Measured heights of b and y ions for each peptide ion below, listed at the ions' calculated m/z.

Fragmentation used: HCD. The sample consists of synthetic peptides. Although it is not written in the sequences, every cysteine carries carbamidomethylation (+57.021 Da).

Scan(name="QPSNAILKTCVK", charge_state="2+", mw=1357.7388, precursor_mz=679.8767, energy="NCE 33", x=np.array([147.113,226.119,246.181,313.151,374.723,406.212,466.784,477.274,498.231,507.260,523.805,567.321,606.824,611.315,615.847,635.354,748.439,861.523,932.560,1046.603,1133.635,1212.641,1230.688]), ab=np.array([56,6,27,4,2,41,9,3,3,85,8,21,18,3,19,69,100,57,30,10,33,4,3]), assignment=["y1","b2","y2","b3","y6^2","y3","y8^2","b9^2","b5","y4","y9^2","y10^2","b11^2","b6","y11^2","y5","y6","y7","y8","y9","y10","b11","y11"])

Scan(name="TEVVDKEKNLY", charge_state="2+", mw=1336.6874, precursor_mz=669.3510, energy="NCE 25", x=np.array([182.081,231.098,295.165,330.166,409.208,429.234,455.237,465.251,504.772,522.272,537.303,544.261,554.306,578.814,618.827,666.346,672.356,794.441,801.399,909.468,929.494,1008.536,1043.537,1107.604,1156.621]), ab=np.array([5,100,12,52,3,10,2,3,8,16,8,6,47,40,8,6,2,14,7,37,12,39,9,23,2]), assignment=["y1","b2","y2","b3","y3","b4","y7^2","b8^2","y8^2","b9^2","y4","b5","y9^2","b10^2","y10^2","y5","b6","y6","b7","y7","b8","y8","b9","y9","b10"])

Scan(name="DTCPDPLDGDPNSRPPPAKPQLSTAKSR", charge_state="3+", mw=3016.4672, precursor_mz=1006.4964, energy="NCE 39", x=np.array([175.119,217.082,262.151,377.113,390.246,461.283,494.283,649.363,690.902,739.428,762.447,860.995,890.505,966.542,987.558,1052.567,1110.080,1115.653,1166.622,1215.148,1283.743,1321.188,1380.796,1477.849]), ab=np.array([11,4,3,3,2,4,4,7,5,6,5,4,4,100,22,13,8,4,4,19,6,5,4,23]), assignment=["y1","b2","y2","b3","y3","y4","y9^2","y6","y13^2","y14^2","y7","y16^2","y8","y18^2","y9","y20^2","y21^2","y10","y22^2","y23^2","y12","y25^2","y13","y14"])

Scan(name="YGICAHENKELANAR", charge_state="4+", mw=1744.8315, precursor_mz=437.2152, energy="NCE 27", x=np.array([175.119,221.092,246.156,360.199,431.236,458.254,471.561,509.256,522.775,528.263,544.320,591.305,626.823,673.363,706.839,801.458,1044.543]), ab=np.array([17,7,7,21,52,11,39,28,12,100,45,30,30,21,96,6,4]), assignment=["y1","b2","y2","y3","y4","y8^2","y12^3","y13^3","y9^2","y14^3","y5","y10^2","y11^2","y6","y12^2","y7","y9"])

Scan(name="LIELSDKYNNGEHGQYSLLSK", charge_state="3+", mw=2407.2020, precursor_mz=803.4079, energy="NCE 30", x=np.array([147.113,227.175,234.145,347.229,448.248,460.313,516.777,547.345,609.809,666.831,710.408,723.852,757.368,785.878,805.384,849.908,869.431,895.488,926.945,931.439,970.461,974.955,1027.003,1031.497,1032.547,1088.039,1091.524,1148.066,1218.611,1376.669,1446.697]), ab=np.array([29,100,70,26,5,9,35,13,7,4,10,8,10,7,19,12,19,30,19,9,60,14,36,13,24,5,62,6,7,6,6]), assignment=["y1","b2","y2","y3","y8^2","y4","y9^2","y5","y11^2","y12^2","y6","y13^2","b13^2","b14^2","y14^2","b15^2","y15^2","y8","y16^2","b16^2","y17^2","b17^2","y18^2","b18^2","y9","b19^2","y19^2","y20^2","y11","b12","y13"])

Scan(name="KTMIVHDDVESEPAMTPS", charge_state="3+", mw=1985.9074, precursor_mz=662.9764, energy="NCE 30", x=np.array([106.050,181.099,203.103,304.150,470.731,520.266,573.343,584.787,628.303,692.824,741.351,776.869,825.429,842.389,892.913,940.456,1039.524,1168.567,1384.641]), ab=np.array([2,2,100,11,3,2,2,7,4,15,12,21,2,5,5,4,3,4,6]), assignment=["y1","b3^2","y2","y3","b8^2","b9^2","b5","b10^2","b11^2","b12^2","b13^2","b14^2","b7","b15^2","b16^2","b8","b9","b10","b12"])

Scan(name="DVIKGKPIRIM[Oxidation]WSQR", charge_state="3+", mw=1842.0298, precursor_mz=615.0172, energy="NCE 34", x=np.array([175.119,215.103,303.178,328.187,390.210,496.758,504.322,513.303,553.300,576.289,601.827,634.381,641.398,665.874,694.385,758.432,814.974,836.408]), ab=np.array([32,50,2,6,1,1,1,3,2,3,36,8,1,10,100,53,13,1]), assignment=["y1","b2","y2","b3","y3","y7^2","b9^2","b5","y8^2","y4","y9^2","b11^2","b6","y10^2","y11^2","y12^2","y13^2","y6"])

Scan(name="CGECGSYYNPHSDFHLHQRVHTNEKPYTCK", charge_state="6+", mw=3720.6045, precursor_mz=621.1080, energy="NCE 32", x=np.array([147.113,218.059,307.143,334.657,347.102,398.705,408.191,507.133,520.247,554.279,564.154,570.771,571.254,599.965,637.660,651.186,668.307,732.369,796.402,799.722,814.249,830.915,845.408,877.759,899.444,1199.079]), ab=np.array([25,56,31,49,69,6,27,13,5,7,7,8,28,24,25,15,100,20,11,37,16,11,44,39,11,7]), assignment=["y1","b2","y2","y5^2","b3","y6^2","y3","b4","y8^2","y13^3","b5","y9^2","y4","y14^3","y15^3","b6","y5","y17^3","y6","y19^3","b7","y13^2","y20^3","y21^3","y14^2","y19^2"])

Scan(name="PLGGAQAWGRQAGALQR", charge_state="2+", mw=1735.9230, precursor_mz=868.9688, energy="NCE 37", x=np.array([175.119,211.144,268.166,303.178,325.187,396.224,544.320,595.320,607.331,615.357,743.416,763.900,820.442,1562.819]), ab=np.array([100,35,13,9,26,26,10,12,8,10,26,10,8,24]), assignment=["y1","b2","b3","y2","b4","b5","y5","b7","y11^2","y6","y7","y15^2","y16^2","b16"])

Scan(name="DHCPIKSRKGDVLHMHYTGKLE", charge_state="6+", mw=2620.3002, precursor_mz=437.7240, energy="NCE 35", x=np.array([127.050,148.060,253.093,261.145,274.158,355.690,372.515,389.239,393.873,413.124,424.219,432.216,443.232,446.261,465.238,489.739,502.933,510.177,543.280,547.309,548.619,558.269,590.306,592.299,637.986,647.820,697.354,710.372,753.896,822.425,847.431,887.946]), ab=np.array([1,89,100,29,1,4,4,11,8,69,10,35,8,38,11,7,7,6,6,29,26,10,9,4,2,13,6,8,10,5,3,2]), assignment=["b2^2","y1","b2","y2","y5^2","y6^2","y9^3","y3","b10^3","b3","y7^2","b11^3","y11^3","y4","b12^3","y8^2","b13^3","b4","y14^3","y5","b14^3","y9^2","b10^2","b15^3","b16^3","b11^2","b12^2","y6","b13^2","b14^2","y7","b15^2"])

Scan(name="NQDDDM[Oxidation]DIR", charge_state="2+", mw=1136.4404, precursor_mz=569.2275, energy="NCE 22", x=np.array([175.119,243.109,288.203,358.136,403.230,448.177,473.163,512.206,550.265,588.190,665.292,780.319,850.252,895.346,963.336]), ab=np.array([15,50,9,8,5,2,2,18,8,2,10,24,2,100,3]), assignment=["y1","b2","y2","b3","y3","y7^2","b4","y8^2","y4","b5","y5","y6","b7","y7","b8"])

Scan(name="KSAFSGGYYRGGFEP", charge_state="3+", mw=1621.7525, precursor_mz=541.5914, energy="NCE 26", x=np.array([116.071,216.134,245.113,287.171,318.161,434.240,559.275,578.293,616.296,635.315,689.831,754.352,798.378,825.389]), ab=np.array([62,1,1,1,1,1,2,1,8,3,28,100,1,1]), assignment=["y1","b2","y2","b3","b7^2","b4","b10^2","b6","b12^2","b7","b13^2","b14^2","b8","y7"])

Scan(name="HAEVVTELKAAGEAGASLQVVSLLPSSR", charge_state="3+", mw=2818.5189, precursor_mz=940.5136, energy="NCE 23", x=np.array([175.119,209.103,338.146,437.214,446.236,536.283,539.798,559.320,575.317,637.330,668.349,672.404,703.867,732.378,759.436,766.373,767.897,811.413,858.504,867.955,879.457,931.984,957.573,981.518,1027.584,1031.052,1074.568,1085.631,1131.110,1142.629,1187.652,1198.715,1206.648,1241.697,1285.747,1306.219,1335.690,1341.737,1413.806,1484.843]), ab=np.array([7,23,12,18,100,17,8,40,6,6,8,8,7,6,40,12,16,33,56,12,20,45,32,39,6,27,16,30,12,9,21,11,7,7,11,14,4,7,8,5]), assignment=["y1","b2","b3","b4","y4","b5","b10^2","y5","b11^2","b6","b13^2","y6","b14^2","b15^2","y7","b7","b16^2","b17^2","y8","b18^2","b8","b19^2","y9","b20^2","y21^2","b21^2","b22^2","y10","b23^2","y23^2","b24^2","y11","b12","y25^2","y12","y26^2","b13","y27^2","y14","y15"])